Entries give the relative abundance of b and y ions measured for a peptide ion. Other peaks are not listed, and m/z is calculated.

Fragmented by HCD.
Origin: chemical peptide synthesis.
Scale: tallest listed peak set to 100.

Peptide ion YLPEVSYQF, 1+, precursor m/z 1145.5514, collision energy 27
[277.155,9%](b2) [294.145,14%](y2) [374.207,3%](b3) [457.208,6%](y3)
[503.250,16%](b4) [544.240,5%](y4) [602.318,22%](b5) [643.309,10%](y5)
[689.350,14%](b6) [772.351,1%](y6) [869.404,100%](y7) [980.472,8%](b8)
[982.488,2%](y8)

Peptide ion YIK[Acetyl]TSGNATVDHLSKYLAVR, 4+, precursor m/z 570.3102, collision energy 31
[175.119,17%](y1) [277.155,18%](b2) [345.224,38%](y3) [447.260,37%](b3)
[458.309,32%](y4) [467.933,5%](y12+++) [491.612,6%](y13+++) [543.825,53%](y9++)
[548.308,13%](b4) [601.338,51%](y10++) [621.372,34%](y5) [650.872,74%](y11++)
[668.029,17%](y18+++) [701.396,100%](y12++) [736.915,50%](y13++) [749.467,8%](y6)
[793.936,15%](y14++) [806.404,18%](b7) [822.447,32%](y15++) [836.499,53%](y7)
[865.963,79%](y16++) [877.441,6%](b8) [916.487,36%](y17++) [949.583,29%](y8)
[1086.642,6%](y9) [1201.669,13%](y10)

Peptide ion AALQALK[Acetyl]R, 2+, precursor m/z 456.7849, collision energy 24
[143.081,18%](b2) [175.119,9%](y1) [256.166,21%](b3) [329.206,14%](y5++)
[345.224,13%](y2) [384.224,9%](b4) [385.748,59%](y6++) [421.266,7%](y7++)
[455.261,6%](b5) [458.309,32%](y3) [529.346,100%](y4) [568.345,2%](b6)
[657.404,82%](y5) [770.488,25%](y6) [841.525,2%](y7)

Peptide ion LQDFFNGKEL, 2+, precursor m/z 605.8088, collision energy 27
[132.102,13%](y1) [242.150,61%](b2) [261.145,3%](y2) [357.177,24%](b3)
[389.239,4%](y3) [446.261,14%](y4) [504.245,5%](b4) [540.261,21%](b9++)
[549.267,17%](y9++) [560.304,15%](y5) [707.372,22%](y6) [765.357,3%](b6)
[854.441,18%](y7) [950.473,4%](b8) [969.468,100%](y8) [1079.516,5%](b9)
[1097.526,18%](y9)

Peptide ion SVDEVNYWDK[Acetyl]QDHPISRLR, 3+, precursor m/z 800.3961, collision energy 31
[175.119,9%](y1) [187.108,24%](b2) [288.203,2%](y2) [302.135,26%](b3)
[371.240,6%](y6++) [431.177,14%](b4) [439.770,27%](y7++) [561.312,2%](y9++)
[646.365,65%](y10++) [703.879,17%](y11++) [741.473,5%](y6) [796.918,44%](y12++)
[807.352,3%](b7) [935.471,95%](y14++) [985.006,44%](y15++) [1049.527,30%](y16++)
[1107.040,100%](y17++)

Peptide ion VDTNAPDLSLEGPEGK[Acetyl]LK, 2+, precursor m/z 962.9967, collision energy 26
[147.113,4%](y1) [215.103,2%](b2) [260.197,3%](y2) [487.324,4%](y4)
[501.230,32%](b5) [712.885,24%](y13++) [713.419,13%](y6) [748.404,4%](y14++)
[770.441,31%](y7) [855.949,3%](y16++) [899.483,18%](y8) [913.426,2%](b9)
[1012.567,13%](y9) [1099.599,26%](y10) [1212.683,9%](y11) [1327.710,3%](y12)
[1424.763,100%](y13) [1495.800,7%](y14)

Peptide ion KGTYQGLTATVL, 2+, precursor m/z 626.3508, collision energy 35
[132.102,32%](y1) [231.170,58%](y2) [287.171,5%](b3) [318.161,7%](b6++)
[374.703,7%](b7++) [425.227,43%](b8++) [450.235,5%](b4) [460.745,5%](b9++)
[511.269,17%](b10++) [578.293,20%](b5) [635.315,30%](b6) [748.399,100%](b7)
[849.446,68%](b8) [920.484,60%](b9) [1021.531,67%](b10) [1120.600,10%](b11)

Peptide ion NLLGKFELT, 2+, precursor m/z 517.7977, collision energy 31
[120.066,67%](y1) [228.134,89%](b2) [233.150,20%](y2) [341.218,35%](b3)
[637.356,13%](y5) [694.377,72%](y6) [802.446,29%](b7) [807.461,100%](y7)
[915.530,8%](b8)

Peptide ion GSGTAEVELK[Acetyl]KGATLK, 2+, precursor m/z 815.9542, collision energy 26
[147.113,18%](y1) [260.197,18%](y2) [303.130,9%](b4) [361.245,11%](y3)
[374.167,9%](b5) [489.303,44%](y5) [503.210,18%](b6) [564.853,18%](y10++)
[602.278,19%](b7) [617.398,49%](y6) [629.374,10%](y11++) [664.893,31%](y12++)
[715.417,17%](y13++) [731.321,8%](b8) [743.927,41%](y14++) [787.504,38%](y7)
[844.405,10%](b9) [900.588,40%](y8) [1014.510,23%](b10) [1029.630,100%](y9)
[1128.699,76%](y10) [1199.627,9%](b12) [1257.741,52%](y11) [1270.664,18%](b13)
[1328.778,25%](y12) [1371.711,10%](b14) [1484.796,6%](b15)